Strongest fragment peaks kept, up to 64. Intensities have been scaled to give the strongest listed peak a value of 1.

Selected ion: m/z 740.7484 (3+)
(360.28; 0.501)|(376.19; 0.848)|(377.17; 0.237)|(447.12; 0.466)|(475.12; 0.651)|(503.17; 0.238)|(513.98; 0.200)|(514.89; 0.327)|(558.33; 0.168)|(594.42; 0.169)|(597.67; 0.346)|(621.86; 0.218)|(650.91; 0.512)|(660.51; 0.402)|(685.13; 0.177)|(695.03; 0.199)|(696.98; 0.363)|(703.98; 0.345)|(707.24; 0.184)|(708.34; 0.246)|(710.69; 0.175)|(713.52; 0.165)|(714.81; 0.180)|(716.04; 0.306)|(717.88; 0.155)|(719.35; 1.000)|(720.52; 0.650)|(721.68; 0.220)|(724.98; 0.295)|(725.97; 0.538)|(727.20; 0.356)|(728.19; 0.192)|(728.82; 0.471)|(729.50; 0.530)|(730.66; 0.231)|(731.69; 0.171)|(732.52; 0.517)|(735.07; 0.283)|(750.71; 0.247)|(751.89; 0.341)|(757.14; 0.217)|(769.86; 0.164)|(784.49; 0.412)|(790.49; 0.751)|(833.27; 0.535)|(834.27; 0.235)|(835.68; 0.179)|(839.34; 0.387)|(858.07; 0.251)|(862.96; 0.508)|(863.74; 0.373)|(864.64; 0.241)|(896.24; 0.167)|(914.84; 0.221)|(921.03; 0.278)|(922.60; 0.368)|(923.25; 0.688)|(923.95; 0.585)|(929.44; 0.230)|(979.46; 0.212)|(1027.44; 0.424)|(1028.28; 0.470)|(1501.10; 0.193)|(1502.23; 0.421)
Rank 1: [+229.1629]-QLLQTDVSQGSDPFVK[+229.1629] (good, 90%)
PTMs: a TMT 6/10/11-plex tag on the N-terminus and a TMT 6/10/11-plex tag on K16
Molecular formula: C93[13C]8H164N22[15N]2O31
Theoretical neutral mass: 2219.2203 Da
Backbone bonds with an ion: 5 of 15
Precursor neutral mass: 2219.223 Da
Stretches of unproven order: Q1-V7, S8-Q9, G10-D12, P13-F14
Fragment ions:
376.19,y1
475.12,y2
719.35,y4
360.28,y4^2+
597.67,y9^2+
1027.44,b7
621.86,b9^2+
751.89,b12^2+
923.25,b15^2+
735.07,precursor-H2O^3+
377.17,y1 13C

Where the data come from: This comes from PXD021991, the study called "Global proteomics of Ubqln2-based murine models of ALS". The study covers Homo sapiens and Mus musculus. Experimental condition: material: hippocampus; tmt channels: Ubqln2 knockout and wild type littermates mixed; method: TMT10-plex SPS-MS3, Orbitrap Fusion; fraction: 10. Peptides were produced with trypsin as the protease. Fragmentation was carried out by CID. Fragment m/z values are accurate only to about 0.5.